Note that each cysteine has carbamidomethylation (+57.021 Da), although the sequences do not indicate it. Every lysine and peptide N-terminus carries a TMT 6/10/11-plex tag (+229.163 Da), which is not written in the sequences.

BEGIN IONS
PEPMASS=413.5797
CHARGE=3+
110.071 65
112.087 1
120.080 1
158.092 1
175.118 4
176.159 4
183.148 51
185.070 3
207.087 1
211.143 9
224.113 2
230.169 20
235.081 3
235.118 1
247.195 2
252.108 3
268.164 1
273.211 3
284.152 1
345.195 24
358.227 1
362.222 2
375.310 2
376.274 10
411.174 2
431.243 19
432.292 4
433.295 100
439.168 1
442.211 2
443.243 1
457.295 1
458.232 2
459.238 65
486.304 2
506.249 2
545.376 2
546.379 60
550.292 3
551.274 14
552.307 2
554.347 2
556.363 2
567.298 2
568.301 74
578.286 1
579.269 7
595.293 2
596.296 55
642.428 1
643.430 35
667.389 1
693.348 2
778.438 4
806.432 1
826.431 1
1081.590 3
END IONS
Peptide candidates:
1. DNHPLGK, 98%
Calculated monoisotopic mass: 1237.7185 Da | Precursor error: -1.0 ppm | Backbone bonds with an ion: 6 of 6 | Stretches of unproven order: none
Fragment assignments: imm H = 110.071, int(PL-28) = 183.148, int(PL) = 211.143, int(NH-28) = 224.113, cleaved tag = 230.169, int(HP) = 235.118, int(NH) = 252.108, int(PLG) = 268.164, b1 = 345.195, y1 = 376.274, a2 = 431.243, y2 = 433.295, b2-17 = 442.211, b2 = 459.238, y3 = 546.379, a3 = 568.301, b3-18 = 578.286, b3-17 = 579.269, b3 = 596.296, y4 = 643.430, b4 = 693.348, a5 = 778.438, b5 = 806.432

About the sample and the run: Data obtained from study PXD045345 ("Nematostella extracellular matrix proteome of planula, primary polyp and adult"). Taxon: Nematostella vectensis. Experimental condition: material: decellularized mesoglea (extracellular matrix). The digesting enzyme was trypsin. Instrument: Q Exactive.